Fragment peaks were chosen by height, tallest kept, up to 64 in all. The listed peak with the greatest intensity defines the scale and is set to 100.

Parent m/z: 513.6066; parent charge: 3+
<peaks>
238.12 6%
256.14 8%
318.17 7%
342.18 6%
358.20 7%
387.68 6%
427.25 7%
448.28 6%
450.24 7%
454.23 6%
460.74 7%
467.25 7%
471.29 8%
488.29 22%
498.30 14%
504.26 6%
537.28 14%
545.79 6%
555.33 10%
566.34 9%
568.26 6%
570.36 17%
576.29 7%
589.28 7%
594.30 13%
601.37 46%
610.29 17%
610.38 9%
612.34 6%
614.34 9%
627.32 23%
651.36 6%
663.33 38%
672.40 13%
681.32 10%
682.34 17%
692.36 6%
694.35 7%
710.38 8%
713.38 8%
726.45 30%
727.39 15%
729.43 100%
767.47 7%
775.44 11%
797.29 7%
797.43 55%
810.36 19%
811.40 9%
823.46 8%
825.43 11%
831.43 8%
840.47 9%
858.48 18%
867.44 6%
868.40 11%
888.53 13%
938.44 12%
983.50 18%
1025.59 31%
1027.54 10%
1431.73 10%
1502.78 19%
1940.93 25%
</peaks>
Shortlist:
  AHAIGSGSEGALNNLK (prob. 99%)
Mods: none
Share of listed intensity explained: 37%
Backbone bonds with an ion: 8 of 15
Measured neutral mass: 1537.798 Da
Identified fragments:
| m/z | ion |
|---|---|
| 729.43 | y_7 |
| 601.37 | y_5 |
| 663.33 | b_8-H2O |
| 488.29 | y_4 |
| 810.36 | b_9 |
| 858.48 | y_8 |
| 537.28 | b_6 |
| 672.40 | y_6 |
| 594.30 | b_7 |
| 938.44 | b_11 |
| 681.32 | b_8 |
| 840.47 | y_8-H2O |
| 576.29 | b_7-H2O |
| 450.24 | b_5 |
| 342.18 | LNN internal |

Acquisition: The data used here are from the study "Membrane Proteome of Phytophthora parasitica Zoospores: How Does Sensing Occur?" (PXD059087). Origin (species): Phytophthora nicotianae. Conditions of this sample: material: zoospore flagella membrane fraction; time: zoospore stage; medium: V8 liquid medium, then 2% water agar for 7 days, zoospores released in water; extract: membrane-enriched (Mem-PER), SDS-PAGE gel band in-gel tryptic digest. The protease used was trypsin. The measurements were made on timsTOF Pro.